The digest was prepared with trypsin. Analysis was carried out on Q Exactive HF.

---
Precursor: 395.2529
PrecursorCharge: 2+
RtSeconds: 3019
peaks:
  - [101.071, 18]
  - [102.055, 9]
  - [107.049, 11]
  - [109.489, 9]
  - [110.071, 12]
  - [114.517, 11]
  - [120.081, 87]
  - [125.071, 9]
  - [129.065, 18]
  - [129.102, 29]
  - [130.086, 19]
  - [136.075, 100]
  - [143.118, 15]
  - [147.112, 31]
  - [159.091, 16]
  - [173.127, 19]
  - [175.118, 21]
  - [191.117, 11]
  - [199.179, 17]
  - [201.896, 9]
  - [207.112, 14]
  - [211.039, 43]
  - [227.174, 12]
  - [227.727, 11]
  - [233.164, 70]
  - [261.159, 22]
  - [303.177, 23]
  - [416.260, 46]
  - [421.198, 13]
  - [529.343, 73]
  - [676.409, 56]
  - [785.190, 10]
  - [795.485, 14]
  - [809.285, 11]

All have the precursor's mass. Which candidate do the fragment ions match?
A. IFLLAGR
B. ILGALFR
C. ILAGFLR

A: IFLLAGR.

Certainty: secure, 99%
Identified fragments: 175.12 (y1); 303.18 (y3); 416.26 (y4); 529.34 (y5); 676.41 (y6); 261.16 (b2); 233.16 (a2); 101.07 (int AG-CO); 129.07 (int AG); 199.18 (int LL-CO); 227.17 (int LL); 120.08 (Imm-F)